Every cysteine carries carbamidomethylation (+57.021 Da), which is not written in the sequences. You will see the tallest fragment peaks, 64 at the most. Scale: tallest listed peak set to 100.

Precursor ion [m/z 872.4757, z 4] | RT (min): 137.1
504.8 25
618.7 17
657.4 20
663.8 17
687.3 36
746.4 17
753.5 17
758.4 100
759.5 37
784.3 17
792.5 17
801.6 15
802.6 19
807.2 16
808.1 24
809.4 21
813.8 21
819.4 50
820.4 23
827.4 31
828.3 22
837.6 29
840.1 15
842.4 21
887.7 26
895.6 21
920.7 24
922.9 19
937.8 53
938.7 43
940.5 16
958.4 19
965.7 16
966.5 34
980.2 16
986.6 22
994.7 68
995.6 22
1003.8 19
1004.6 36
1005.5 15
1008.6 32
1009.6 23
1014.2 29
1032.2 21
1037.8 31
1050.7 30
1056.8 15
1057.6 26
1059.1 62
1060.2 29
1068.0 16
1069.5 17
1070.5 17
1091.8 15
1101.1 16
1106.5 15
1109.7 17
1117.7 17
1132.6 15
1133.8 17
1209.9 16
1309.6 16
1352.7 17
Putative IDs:
1. VDYVDK(+8.01)VLETTVEIFNK(+8.01)LNLEHIATSSAVSK(+8.01) - high
Molecular formula: C137[13C]18H252N32[15N]6O51 | Precursor mass error: +0.5 ppm | Bonds covered: 11 of 30 | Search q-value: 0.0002 | Protein match: Vacuolar protein sorting-associated protein 35 (VPS35, Q96QK1) | Taxon: Homo sapiens | Observed mass: 3485.874 Da | Order not fixed by the main ion series: V1-V4, D5-K6, T10-V12, I14-N16, K17-E21, H22-I23, T25-K31
Peak assignments: y7 687.3 | y8 758.4 | y10 1008.6 | y10^2 504.8 | y18^2 994.7 | y19^2 1059.1 | y22^2 1209.9 | y24^3 887.7 | y25^3 920.7 | y27^3 1004.6 | b7 827.4 | b8 940.5 | b9 1069.5 | b16^2 937.8 | b12-18 1352.7 | y8 iso1 759.5 | y10 iso1 1009.6

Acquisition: The sample was prepared from Homo sapiens. The sample: strain: RPE-1; material: cell lysate; extract: GFP nanotrap immunoprecipitation; silac channels: GFP (light), GFP-SNX3 (medium), GFP-SNX12 (heavy). Proteins were proteolysed with trypsin. Note that the data were acquired on LTQ Orbitrap Velos with CID fragmentation. Fragment tolerance: 0.5 m/z.